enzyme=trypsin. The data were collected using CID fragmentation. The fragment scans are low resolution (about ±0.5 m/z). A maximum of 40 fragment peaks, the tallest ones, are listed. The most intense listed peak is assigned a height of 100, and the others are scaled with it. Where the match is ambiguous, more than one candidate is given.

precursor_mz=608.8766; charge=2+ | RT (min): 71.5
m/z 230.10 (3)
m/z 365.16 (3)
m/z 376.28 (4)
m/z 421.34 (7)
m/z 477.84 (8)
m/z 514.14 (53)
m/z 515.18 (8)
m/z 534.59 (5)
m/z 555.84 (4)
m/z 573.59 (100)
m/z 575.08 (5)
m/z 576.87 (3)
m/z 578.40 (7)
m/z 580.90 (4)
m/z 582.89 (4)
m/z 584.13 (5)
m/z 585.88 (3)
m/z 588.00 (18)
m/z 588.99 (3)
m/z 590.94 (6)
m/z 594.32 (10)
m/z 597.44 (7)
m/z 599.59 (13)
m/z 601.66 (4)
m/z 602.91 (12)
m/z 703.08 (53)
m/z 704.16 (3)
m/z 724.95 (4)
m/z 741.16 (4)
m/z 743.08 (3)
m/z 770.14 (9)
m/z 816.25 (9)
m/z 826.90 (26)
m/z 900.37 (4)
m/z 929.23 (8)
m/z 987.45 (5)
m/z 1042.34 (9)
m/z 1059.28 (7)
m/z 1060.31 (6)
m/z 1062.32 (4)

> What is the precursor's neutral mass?
The neutral mass is 1215.739 Da, from (m/z − 1.00728) × 2.

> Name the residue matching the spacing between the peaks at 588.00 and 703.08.
A difference of 115.08 is observed; it matches aspartate (D), residue mass 115.03.

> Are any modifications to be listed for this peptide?
Yes, this peptide carries a TMT 6/10/11-plex tag on the N-terminus.

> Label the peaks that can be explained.
y4 514.14 | y8 900.37 | b4 588.00 | b5 +D 703.08 | b6 +L 816.25 | b7 +L 929.23 | b8 +L 1042.34 | parent-H2O++ 599.59 | y4 iso1 515.18 | b4 iso1 588.99 | b5 iso1 704.16

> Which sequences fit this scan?
1. (tmt)-SASLDLLLR: 99%

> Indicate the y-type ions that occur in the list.
y4 and y8.